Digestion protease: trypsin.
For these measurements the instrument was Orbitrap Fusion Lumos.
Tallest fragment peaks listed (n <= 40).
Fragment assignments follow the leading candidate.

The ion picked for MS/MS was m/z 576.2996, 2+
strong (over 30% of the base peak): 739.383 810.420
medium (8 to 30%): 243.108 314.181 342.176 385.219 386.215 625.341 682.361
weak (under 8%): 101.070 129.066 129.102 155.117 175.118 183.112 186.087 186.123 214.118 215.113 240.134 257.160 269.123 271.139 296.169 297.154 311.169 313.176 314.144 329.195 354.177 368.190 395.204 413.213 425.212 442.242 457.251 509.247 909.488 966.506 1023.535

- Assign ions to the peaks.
  a2 = 101.070, b2 = 129.066, y1 = 175.118, b3 = 186.087, int GGV = 214.118, y2-NH3 = 215.113, int PAA = 240.134, b4 = 243.108, int GPAA = 297.154, y7++ = 313.176, a5 = 314.181, y3 = 329.195, b5 = 342.176, a6 = 385.219, y4 = 386.215, b6-H2O = 395.204, b6 = 413.213, y5 = 457.251, b8-H2O = 509.247, y7 = 625.341, y8 = 682.361, y9 = 739.383, y10 = 810.420, y11 = 909.488, y12 = 966.506, y13 = 1023.535

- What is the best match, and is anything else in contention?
  GAGGVAGGPAAGPGR
Confidence in the match: 99%

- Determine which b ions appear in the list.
  b2, b3, b4, b5 and b6.

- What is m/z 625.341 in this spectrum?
  m/z 625.341, ion y7, the last 7 residues (PAAGPGR), charge 1+.